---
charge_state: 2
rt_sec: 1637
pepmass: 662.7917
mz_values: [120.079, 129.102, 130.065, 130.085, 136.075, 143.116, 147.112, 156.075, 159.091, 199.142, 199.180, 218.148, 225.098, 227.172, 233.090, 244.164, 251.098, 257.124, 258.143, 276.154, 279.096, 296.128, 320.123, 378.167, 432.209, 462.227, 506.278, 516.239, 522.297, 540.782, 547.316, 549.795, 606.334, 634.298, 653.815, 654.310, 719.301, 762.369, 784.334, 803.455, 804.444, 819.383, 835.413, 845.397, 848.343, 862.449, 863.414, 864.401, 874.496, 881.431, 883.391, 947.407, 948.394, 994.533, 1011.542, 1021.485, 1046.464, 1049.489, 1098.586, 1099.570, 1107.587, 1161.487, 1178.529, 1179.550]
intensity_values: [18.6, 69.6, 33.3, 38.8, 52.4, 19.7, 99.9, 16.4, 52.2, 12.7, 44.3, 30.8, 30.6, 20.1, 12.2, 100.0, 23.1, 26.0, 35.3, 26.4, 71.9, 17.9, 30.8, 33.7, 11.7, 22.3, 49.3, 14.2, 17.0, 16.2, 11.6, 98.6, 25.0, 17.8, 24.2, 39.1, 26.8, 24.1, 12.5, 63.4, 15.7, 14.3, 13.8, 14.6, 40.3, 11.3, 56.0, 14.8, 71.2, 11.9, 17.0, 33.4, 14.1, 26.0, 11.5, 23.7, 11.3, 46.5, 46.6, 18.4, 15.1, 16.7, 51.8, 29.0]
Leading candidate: YDVVESM(ox)DITH
Chance of being right: 0.99
Close rivals: none in contention
Chemical formula: C56H85N13O22S
Calculated monoisotopic mass: 1323.5653 Da
Precursor mass error: +2.7 ppm
Cleavages seen: 7 of 10
Measured neutral mass: 1323.569 Da
Residues whose order the peaks leave open: S6-I9
Ions assigned: 136.075: imm. Y | 156.075: y1 | 251.098: a2 | 257.124: y2 | 279.096: b2 | 378.167: b3 | 719.301: y6 | 848.343: y7 | 947.407: y8 | 1046.464: y9 | 1161.487: y10

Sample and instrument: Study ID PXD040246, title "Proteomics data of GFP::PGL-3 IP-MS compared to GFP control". The origin of the sample is Caenorhabditis elegans. Conditions of this sample: material: embryos; treatment: heat stress (26 °C); extract: GFP-Trap immunoprecipitation. The peptides result from digestion with trypsin. Fragment spectra were generated by HCD and measured on Orbitrap Exploris 480.